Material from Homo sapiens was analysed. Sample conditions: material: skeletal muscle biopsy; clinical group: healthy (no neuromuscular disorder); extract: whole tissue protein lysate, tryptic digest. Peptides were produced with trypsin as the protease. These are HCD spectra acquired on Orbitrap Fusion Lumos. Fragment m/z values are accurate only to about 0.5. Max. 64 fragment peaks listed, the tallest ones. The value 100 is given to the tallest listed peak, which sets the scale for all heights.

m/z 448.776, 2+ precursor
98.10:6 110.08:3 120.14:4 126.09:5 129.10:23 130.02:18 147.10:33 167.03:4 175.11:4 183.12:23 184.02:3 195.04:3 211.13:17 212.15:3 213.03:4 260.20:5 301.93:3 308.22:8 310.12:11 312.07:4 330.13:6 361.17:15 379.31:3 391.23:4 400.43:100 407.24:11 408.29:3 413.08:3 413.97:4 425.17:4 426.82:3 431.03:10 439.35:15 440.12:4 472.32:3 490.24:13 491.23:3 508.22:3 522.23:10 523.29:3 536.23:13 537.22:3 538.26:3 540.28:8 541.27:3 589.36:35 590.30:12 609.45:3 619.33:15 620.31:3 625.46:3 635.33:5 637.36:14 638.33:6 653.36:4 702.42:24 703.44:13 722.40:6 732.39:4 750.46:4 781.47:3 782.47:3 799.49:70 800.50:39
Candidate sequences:
- PPIVETLK (0.99)
Theoretical neutral mass: 895.5379 Da
Intensity explained: 70%
From protein: Titin (TTN, Q8WZ42)
Position in protein: 6450-6457
Species: Homo sapiens
Precursor neutral mass: 895.537 Da
Order not shown by the fragments: none
Fragment matches: {"y1-H2O": 129.10, "y1": 147.10, "a2": 167.03, "b2": 195.04, "y2": 260.20, "b3": 308.22, "y3": 361.17, "y7^2+": 400.43, "b4": 407.24, "b4 isotope": 408.29, "y4-H2O": 472.32, "y4": 490.24, "y4 isotope": 491.23, "b5": 536.23, "b5 isotope": 537.22, "y5": 589.36, "y5 isotope": 590.30, "b6-H2O": 619.33, "b6-H2O isotope": 620.31, "b6": 637.36, "b6 isotope": 638.33, "y6": 702.42, "y6 isotope": 703.44, "a7": 722.40, "b7-H2O": 732.39, "b7": 750.46, "y7-H2O": 781.47, "y7": 799.49, "y7 isotope": 800.50}